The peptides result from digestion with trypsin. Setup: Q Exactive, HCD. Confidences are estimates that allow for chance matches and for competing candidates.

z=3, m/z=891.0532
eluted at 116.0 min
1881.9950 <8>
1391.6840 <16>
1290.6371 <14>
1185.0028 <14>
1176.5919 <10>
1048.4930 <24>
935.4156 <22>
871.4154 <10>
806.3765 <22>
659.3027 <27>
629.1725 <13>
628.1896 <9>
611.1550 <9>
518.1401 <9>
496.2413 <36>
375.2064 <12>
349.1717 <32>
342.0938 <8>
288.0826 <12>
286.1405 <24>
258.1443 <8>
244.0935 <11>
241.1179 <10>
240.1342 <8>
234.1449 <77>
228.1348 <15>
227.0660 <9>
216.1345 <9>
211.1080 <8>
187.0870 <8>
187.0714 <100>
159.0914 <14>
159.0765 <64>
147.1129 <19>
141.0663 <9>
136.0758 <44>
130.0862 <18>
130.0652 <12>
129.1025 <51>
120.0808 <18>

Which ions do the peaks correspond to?
y1 +K 147.1129; y2 +S 234.1449; y3 +D 349.1717; y4 +F 496.2413; y5 +Y 659.3027; y6 +F 806.3765; y7 +E 935.4156; y8 +L 1048.4930; y9 +K 1176.5919; y10 +N 1290.6371; y11 +T 1391.6840; b2 +DA 187.0714; b3 +V 286.1405; y1-H2O 129.1025; y1-NH3 130.0862; y2-H2O 216.1345; y19-NH3++ 1185.0028; a2 159.0765; a3 258.1443; VQ internal 228.1348; QD internal 244.0935; DDG internal 288.0826; immonium F 120.0808; immonium Y 136.0758; immonium W 159.0914

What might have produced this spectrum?
DAVQDDDGDYWTNKLEFYFDSK
Probability correct: 0.99

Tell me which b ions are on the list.
b2 and b3.

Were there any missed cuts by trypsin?
1, located after K14.